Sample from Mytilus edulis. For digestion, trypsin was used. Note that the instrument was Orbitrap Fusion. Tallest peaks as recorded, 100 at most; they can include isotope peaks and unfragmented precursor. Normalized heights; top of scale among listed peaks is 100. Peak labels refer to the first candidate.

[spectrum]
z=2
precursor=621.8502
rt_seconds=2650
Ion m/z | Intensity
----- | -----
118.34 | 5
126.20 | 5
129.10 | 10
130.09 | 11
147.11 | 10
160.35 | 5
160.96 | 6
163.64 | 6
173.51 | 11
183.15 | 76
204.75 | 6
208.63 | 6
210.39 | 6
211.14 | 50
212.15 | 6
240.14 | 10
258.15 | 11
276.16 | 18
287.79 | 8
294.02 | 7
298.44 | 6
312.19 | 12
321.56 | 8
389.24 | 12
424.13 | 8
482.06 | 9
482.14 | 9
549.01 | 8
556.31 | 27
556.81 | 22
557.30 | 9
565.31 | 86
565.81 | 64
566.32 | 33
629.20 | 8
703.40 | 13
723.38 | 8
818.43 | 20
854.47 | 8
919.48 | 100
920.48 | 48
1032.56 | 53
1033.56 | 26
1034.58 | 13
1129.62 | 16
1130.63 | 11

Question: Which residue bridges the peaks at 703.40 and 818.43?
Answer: Subtraction gives 115.03, which matches the residue mass of aspartate (D) (115.03).

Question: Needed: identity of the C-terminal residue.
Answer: Residue: lysine (K).

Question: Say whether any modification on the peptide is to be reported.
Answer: No reportable modification.

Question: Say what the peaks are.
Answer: 129.10 = y1-H2O+, 130.09 = y1-NH3+, 147.11 = y1+, 183.15 = a2+, 211.14 = b2+, 212.15 = b2+ M+1, 258.15 = y2-H2O+, 276.16 = y2+, 312.19 = int. PLT, 389.24 = y3+, 556.31 = y10-H2O++, 556.81 = y10-H2O++ M+1, 565.31 = y10++, 565.81 = y10++ M+1, 566.32 = y10++ M+2, 703.40 = y6+, 723.38 = b7-H2O+, 818.43 = y7+, 854.47 = b8+, 919.48 = y8+, 920.48 = y8+ M+1, 1032.56 = y9+, 1033.56 = y9+ M+1, 1129.62 = y10+, 1130.63 = y10+ M+1

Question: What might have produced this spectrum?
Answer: IPLTDNSIIEK, very high, 99%

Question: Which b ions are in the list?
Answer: b2 and b8.

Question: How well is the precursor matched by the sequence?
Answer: m/z (calc) = 621.8506; error = -0.7 ppm.